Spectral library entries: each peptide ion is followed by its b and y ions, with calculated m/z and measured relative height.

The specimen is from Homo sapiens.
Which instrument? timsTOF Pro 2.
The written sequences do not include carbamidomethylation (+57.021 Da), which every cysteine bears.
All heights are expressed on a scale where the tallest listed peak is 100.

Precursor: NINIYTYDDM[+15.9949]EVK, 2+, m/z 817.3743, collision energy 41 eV
228.134 → 94 b2
342.177 → 61 b3
455.261 → 39 b4
522.259 → 44 y4
618.325 → 43 b5
637.286 → 50 y5
719.372 → 45 b6
752.313 → 73 y6
915.376 → 24 y7
1016.424 → 57 y8
1179.487 → 65 y9
1292.572 → 100 y10
1406.614 → 21 y11

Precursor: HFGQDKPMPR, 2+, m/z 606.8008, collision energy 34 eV
285.135 → 100 b2
500.265 → 43 y4
585.242 → 37 b5
628.360 → 39 y5
743.387 → 85 y6
810.389 → 6 b7
928.467 → 34 y8
1075.535 → 23 y9

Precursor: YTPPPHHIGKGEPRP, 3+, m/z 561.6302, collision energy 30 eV
369.224 → 89 y3
427.248 → 61 y8(2+)
495.778 → 56 y9(2+)
555.289 → 26 y5
564.307 → 53 y10(2+)
612.833 → 70 y11(2+)
661.360 → 100 y12(2+)
709.886 → 39 y13(2+)
740.405 → 49 y7
853.489 → 47 y8
990.548 → 50 y9